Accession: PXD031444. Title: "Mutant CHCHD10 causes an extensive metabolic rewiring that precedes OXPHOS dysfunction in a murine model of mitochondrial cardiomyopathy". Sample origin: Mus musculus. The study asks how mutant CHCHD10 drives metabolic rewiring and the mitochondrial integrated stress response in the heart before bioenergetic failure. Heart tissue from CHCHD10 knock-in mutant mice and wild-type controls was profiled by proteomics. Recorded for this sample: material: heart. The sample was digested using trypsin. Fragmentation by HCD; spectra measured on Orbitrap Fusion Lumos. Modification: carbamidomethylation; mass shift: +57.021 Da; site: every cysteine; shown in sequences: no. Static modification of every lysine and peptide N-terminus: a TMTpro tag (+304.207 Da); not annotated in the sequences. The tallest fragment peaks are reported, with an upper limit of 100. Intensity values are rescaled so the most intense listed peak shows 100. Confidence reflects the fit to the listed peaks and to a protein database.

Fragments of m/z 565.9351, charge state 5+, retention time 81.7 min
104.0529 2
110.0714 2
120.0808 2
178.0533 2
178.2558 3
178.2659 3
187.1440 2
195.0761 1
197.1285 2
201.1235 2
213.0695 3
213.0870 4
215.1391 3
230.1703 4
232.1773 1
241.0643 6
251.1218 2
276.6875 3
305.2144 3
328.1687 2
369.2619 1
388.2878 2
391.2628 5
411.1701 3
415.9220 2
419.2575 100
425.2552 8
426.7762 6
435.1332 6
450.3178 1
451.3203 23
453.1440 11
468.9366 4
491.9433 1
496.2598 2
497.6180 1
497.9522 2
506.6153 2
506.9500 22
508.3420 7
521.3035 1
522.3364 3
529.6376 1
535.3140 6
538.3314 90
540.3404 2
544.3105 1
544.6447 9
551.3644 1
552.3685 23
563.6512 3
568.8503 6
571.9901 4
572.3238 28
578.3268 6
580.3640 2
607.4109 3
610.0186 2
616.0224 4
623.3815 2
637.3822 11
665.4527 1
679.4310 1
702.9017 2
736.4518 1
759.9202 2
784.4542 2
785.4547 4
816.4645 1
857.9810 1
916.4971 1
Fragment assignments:
451.3203  y1 +K
552.3685  y2 +T
276.6875  y2++
665.4527  y3 +I
369.2619  b1++ +K
426.7762  b2++ +N[+0.9840]
540.3404  b5++ +GGL
568.8503  b6++ +G
637.3822  b7++ +H
425.2552  b7+++
702.9017  b8++ +M
468.9366  b8+++
759.9202  b9++ +N
506.9500  b9+++
816.4645  b10++ +I
544.6447  b10+++
578.3268  b11+++ +T
616.0224  b12+++ +L
857.9810  b11-H2O++
187.1440  int IT-CO
197.1285  int IT-H2O
201.1235  int LS
215.1391  int IT
104.0529  immonium M
110.0714  immonium H
305.2144  cleaved tag
Top hit: KN[+0.9840]GGLGHMNITLLSDITK
Reliability: 0.98
PTMs: deamidation on N2
Chemical formula: C106[13C]21H216N26[15N]6O36S
Error: +3.1 ppm
Explained intensity: 31%